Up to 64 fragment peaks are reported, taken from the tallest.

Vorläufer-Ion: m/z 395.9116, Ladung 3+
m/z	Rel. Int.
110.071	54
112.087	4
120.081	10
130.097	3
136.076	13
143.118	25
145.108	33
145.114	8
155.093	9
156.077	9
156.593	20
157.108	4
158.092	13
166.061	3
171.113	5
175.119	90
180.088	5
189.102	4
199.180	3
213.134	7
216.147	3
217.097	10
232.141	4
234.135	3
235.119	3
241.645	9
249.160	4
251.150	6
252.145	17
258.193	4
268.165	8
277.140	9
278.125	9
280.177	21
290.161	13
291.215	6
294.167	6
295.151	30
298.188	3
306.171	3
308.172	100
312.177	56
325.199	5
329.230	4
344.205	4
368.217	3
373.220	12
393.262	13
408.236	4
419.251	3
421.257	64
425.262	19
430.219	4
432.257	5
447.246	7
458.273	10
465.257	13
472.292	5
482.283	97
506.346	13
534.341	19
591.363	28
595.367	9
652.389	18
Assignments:
110.071 → imm. H
112.087 → imm. R-NH3
136.076 → imm. Y
143.118 → LG-CO internal
145.108 → tag ion
156.593 → y(2)^2
157.108 → y(1)-H2O
158.092 → y(1)-NH3
171.113 → LG internal
175.119 → y(1)
213.134 → y(3)^2
241.645 → y(4)^2
251.150 → LH internal
280.177 → a(1)
294.167 → y(2)-H2O
295.151 → y(2)-NH3
298.188 → y(5)^2
308.172 → b(1)
312.177 → y(2)
393.262 → a(2)
408.236 → y(3)-NH3
421.257 → b(2)
425.262 → y(3)
465.257 → y(4)-NH3
482.283 → y(4)
506.346 → a(3)
534.341 → b(3)
591.363 → b(4)
595.367 → y(5)
652.389 → y(6)
Peptide: [iTRAQ4plex]-YLLGLGLHR
Estimated probability: 0.99
PTMs: an iTRAQ 4-plex tag on the N-terminus; Calculated monoisotopic mass: 1184.7152 Da; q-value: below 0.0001; From protein: Inositol 1,4,5-trisphosphate-gated calcium channel ITPR3 (Itpr3, P70227); Observed mass: 1184.713 Da

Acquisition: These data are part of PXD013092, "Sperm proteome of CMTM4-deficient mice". The sample comes from Mus musculus. Conditions of this sample: material: sperm; itraq mix: Cmtm4 knockout and wild type. Cleaved with trypsin. The peptides were measured on Q Exactive.